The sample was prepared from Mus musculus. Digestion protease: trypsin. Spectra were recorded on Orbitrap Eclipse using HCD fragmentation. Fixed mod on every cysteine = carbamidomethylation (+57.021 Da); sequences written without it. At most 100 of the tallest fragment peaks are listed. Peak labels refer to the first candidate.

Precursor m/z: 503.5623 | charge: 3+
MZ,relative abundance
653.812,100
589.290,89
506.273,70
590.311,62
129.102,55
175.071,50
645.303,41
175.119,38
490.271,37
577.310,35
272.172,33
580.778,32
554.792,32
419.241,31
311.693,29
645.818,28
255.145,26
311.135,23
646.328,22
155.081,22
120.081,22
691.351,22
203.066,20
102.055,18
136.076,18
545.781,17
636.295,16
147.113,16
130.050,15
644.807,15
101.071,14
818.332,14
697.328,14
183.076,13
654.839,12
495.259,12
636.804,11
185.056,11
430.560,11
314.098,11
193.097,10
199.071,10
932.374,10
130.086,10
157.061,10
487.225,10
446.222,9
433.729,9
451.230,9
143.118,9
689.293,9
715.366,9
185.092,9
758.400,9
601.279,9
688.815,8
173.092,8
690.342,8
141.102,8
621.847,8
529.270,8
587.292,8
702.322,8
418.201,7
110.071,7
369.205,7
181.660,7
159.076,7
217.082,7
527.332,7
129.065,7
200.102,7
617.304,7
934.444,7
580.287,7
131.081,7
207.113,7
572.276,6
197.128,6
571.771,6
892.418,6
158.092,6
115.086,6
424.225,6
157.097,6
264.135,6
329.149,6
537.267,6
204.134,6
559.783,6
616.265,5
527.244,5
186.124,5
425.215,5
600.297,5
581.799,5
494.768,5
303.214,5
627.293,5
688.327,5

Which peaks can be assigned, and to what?
y1 at 175.119 | y2 at 272.172 | y3 at 419.241 | y4 at 506.273 | y5 at 577.310 | y6 at 691.351 | y8 at 934.444 | y10^2+ at 589.290 | y11^2+ at 653.812 | y12^2+ at 697.328 | b2 at 203.066 | b6 at 689.293 | b7 at 818.332 | b8 at 932.374 | y1-NH3 at 158.092 | y2-NH3 at 255.145 | y9-NH3^2+ at 537.267 | y10-H2O^2+ at 580.287 | y10-NH3^2+ at 580.778 | y11-H2O^2+ at 644.807 | y11-NH3^2+ at 645.303 | y12-H2O^2+ at 688.327 | y12-NH3^2+ at 688.815 | b2-H2O at 185.056 | b3-H2O at 314.098 | a2 at 175.071 | AS-CO internal at 131.081 | AS internal at 159.076 | SE-H2O internal at 199.071 | SE internal at 217.082 | ESRN internal at 487.225 | imm(E) at 102.055 | imm(F) at 120.081

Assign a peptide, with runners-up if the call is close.
* DSESRNENASFPR (prob. 99%)

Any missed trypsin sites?
The number of missed sites is 1: after R5.